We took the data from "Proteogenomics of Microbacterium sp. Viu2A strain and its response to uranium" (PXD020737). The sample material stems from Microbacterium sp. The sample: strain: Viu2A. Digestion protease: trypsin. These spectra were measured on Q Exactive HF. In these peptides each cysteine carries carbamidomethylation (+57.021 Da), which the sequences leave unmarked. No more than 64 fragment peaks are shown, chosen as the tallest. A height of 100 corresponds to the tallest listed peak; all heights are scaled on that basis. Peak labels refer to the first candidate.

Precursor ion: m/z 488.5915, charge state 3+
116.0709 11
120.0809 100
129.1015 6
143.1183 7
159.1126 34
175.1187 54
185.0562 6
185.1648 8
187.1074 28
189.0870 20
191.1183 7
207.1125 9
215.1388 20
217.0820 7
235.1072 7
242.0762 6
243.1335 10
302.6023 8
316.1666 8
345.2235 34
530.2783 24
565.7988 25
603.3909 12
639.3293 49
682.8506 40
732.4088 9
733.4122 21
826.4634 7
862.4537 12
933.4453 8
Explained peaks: 120.0809 (immonium F) | 159.1126 (a2) | 175.1187 (y1) | 187.1074 (b2) | 189.0870 (SE-CO internal) | 207.1125 (SF-CO internal) | 217.0820 (SE internal) | 235.1072 (SF internal) | 316.1666 (b3-H2O) | 345.2235 (y3) | 530.2783 (y10++) | 565.7988 (y11++) | 639.3293 (y12++) | 682.8506 (y13++)
Sequence: VSFASEAGRVDAVR
Match probability: 90%
Runners-up: -
PTMs: none
Calculated mass: 1462.7528 Da
Precursor mass error: -0.1 ppm
Bonds covered: 6 of 13
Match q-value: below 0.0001
Neutral mass: 1462.753 Da